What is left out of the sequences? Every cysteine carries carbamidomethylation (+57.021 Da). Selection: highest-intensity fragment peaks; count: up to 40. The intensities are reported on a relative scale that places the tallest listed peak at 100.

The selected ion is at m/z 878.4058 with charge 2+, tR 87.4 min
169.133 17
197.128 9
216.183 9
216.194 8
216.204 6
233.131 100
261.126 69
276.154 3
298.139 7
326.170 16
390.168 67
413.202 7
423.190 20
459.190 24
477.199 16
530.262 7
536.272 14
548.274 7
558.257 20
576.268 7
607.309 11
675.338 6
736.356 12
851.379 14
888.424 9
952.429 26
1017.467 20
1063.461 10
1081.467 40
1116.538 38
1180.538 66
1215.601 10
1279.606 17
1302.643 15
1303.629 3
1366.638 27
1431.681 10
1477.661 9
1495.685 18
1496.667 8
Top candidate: M(ox)IESVVETDEALM(ox)EK (99%)
Elemental formula: C72H122N16O30S2
Precursor mass error: +0.9 ppm
Backbone bonds with an ion: 12 of 14
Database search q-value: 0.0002
From protein: Elongation factor G (fusA, B9L7K0)
Position in protein: 216-230
Precursor neutral mass: 1754.797 Da
Order not shown by the fragments: M1-I2, E14-K15
Interpreted peaks:
* 197.13 = b2-CH4SO
* 233.13 = a2
* 261.13 = b2
* 276.15 = y2
* 326.17 = b3-CH4SO
* 390.17 = b3
* 413.20 = b4-CH4SO
* 423.19 = y3
* 459.19 = b4-H2O
* 477.20 = b4
* 536.27 = y4
* 548.27 = a5
* 558.26 = b5-H2O
* 576.27 = b5
* 607.31 = y5
* 675.34 = b6
* 736.36 = y6
* 851.38 = y7
* 888.42 = y8-CH4SO
* 952.43 = y8
* 1017.47 = y9-CH4SO
* 1063.46 = y9-H2O
* 1081.47 = y9
* 1116.54 = y10-CH4SO
* 1180.54 = y10
* 1215.60 = y11-CH4SO
* 1279.61 = y11
* 1302.64 = y12-CH4SO
* 1366.64 = y12
* 1431.68 = y13-CH4SO
* 1477.66 = y13-H2O
* 1495.69 = y13

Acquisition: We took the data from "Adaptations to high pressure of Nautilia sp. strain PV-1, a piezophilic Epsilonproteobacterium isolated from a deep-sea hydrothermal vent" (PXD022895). The sample material stems from Nautilia sp. PV-1. Recorded for this sample: strain: PV-1; material: cells; genome: NZ_CP026530. Digestion was done with trypsin. Which instrument? Q Exactive HF.